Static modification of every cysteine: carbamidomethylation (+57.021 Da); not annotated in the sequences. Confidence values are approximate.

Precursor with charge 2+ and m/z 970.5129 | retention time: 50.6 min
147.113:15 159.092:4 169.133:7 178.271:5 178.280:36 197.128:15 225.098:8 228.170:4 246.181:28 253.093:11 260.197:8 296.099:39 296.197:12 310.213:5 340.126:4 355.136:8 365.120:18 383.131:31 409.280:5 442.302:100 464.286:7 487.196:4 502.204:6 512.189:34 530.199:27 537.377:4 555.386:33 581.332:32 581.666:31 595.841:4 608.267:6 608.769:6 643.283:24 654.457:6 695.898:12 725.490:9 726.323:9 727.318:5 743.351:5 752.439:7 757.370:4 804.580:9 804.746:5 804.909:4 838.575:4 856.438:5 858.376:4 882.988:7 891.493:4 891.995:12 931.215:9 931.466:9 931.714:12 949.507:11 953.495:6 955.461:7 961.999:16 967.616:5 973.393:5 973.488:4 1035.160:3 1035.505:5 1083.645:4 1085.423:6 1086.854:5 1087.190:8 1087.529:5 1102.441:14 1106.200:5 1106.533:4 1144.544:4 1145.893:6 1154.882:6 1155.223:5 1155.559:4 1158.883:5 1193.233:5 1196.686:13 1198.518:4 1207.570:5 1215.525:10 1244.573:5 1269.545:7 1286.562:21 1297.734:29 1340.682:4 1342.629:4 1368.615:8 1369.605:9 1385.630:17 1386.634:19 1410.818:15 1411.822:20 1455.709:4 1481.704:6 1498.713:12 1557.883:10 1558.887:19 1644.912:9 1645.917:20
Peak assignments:
ion	m/z
y1	147.113
y2	246.181
y4	442.302
y5	555.386
y6	654.457
y7	725.490
y8	838.575
y9	967.616
y11	1196.686
y12	1297.734
y13	1410.818
y14	1557.883
y15	1644.912
y16²⁺	891.493
b2	296.099
b3	383.131
b4	530.199
b5	643.283
b7	858.376
b8	973.393
b9	1102.441
b10	1215.525
b10²⁺	608.267
b11	1286.562
b12	1385.630
b13	1498.713
y2-H2O	228.170
b3-H2O	365.120
b4-H2O	512.189
b6-H2O	726.323
b9-NH3	1085.423
b11-NH3	1269.545
b12-NH3	1368.615
a3	355.136
a4	502.204
precursor-NH3²⁺	961.999
PV-CO internal	169.133
PV internal	197.128
HS internal	225.098
PVV internal	296.197
VLP internal	310.213
VLPV internal	409.280
b10²⁺+i	608.769
b12+i	1386.634
y13+i	1411.822
Candidates, best first:
1. [Carbamyl]-DHSFLTNDELAVLPVVK, strong, 85%
2. another sequence or form, very weak, 15%
Molecular formula: C87H138N22O28
Theoretical neutral mass: 1939.0051 Da
Cleavages seen: 15 of 16
Species: Homo sapiens
Observed mass: 1939.011 Da
Residues whose order the peaks leave open: P14-V15

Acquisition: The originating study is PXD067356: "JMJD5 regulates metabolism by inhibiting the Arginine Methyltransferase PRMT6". Species in the dataset: Homo sapiens and Mus musculus. The sample: genotype: JMJD5 wild type. The digestion used trypsin. Instrument used: Orbitrap Fusion Lumos. Fragmentation used: HCD.